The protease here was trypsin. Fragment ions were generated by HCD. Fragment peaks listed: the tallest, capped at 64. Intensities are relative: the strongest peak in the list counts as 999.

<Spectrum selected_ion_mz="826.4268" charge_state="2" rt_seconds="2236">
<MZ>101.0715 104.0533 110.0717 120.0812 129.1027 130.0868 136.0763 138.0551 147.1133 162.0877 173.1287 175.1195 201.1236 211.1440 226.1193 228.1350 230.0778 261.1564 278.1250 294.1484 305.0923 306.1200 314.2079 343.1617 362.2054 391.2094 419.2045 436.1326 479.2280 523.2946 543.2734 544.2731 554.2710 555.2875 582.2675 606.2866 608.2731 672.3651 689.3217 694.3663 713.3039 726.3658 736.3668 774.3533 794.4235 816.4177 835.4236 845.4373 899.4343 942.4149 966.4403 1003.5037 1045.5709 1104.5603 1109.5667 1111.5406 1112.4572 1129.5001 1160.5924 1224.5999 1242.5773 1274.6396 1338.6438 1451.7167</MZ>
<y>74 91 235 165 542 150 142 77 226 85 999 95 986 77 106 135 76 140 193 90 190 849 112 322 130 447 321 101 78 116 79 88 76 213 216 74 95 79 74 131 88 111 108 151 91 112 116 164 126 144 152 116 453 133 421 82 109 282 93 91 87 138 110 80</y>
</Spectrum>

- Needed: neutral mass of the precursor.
  Neutral mass = 2 × (m/z − 1.00728) = 1650.839 Da.

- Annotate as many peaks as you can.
  m/z 147.11: y1 +K
m/z 294.15: y2 +M(+15.99)
m/z 479.23: y4 +NA
m/z 608.27: y5 +E
m/z 736.37: y6 +K
m/z 899.43: y7 +Y
m/z 1109.57: y9 +PL
m/z 555.29: y9^2
m/z 1224.60: y10 +D
m/z 1338.64: y11 +N
m/z 1451.72: y12 +I
m/z 726.37: y12^2
m/z 201.12: b2 +TV
m/z 314.21: b3 +I
m/z 543.27: b5 +ND
m/z 129.10: y1-18
m/z 130.09: y1-17
m/z 544.27: y5-64
m/z 672.37: y6-64
m/z 1045.57: y9-64
m/z 1160.59: y10-64
m/z 1274.64: y11-64
m/z 694.37: y12-64^2
m/z 173.13: a2
m/z 794.42: p-64^2
m/z 343.16: int IND
m/z 104.05: Imm-M
m/z 136.08: Imm-Y

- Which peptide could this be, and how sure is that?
  1. TVINDPLYKENAM(+15.99)K (confidence 90%)

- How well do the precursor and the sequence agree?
  Theoretical m/z 826.4216; mass error +6.3 ppm.

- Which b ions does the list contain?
  b2, b3 and b5.

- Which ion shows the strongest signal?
  m/z 173.1287 is labelled a2, which refers to the first 2 residues (TV), charge 1+, minus CO.

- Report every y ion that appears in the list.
  y1, y2, y4, y5, y6, y7, y9, y10, y11 and y12.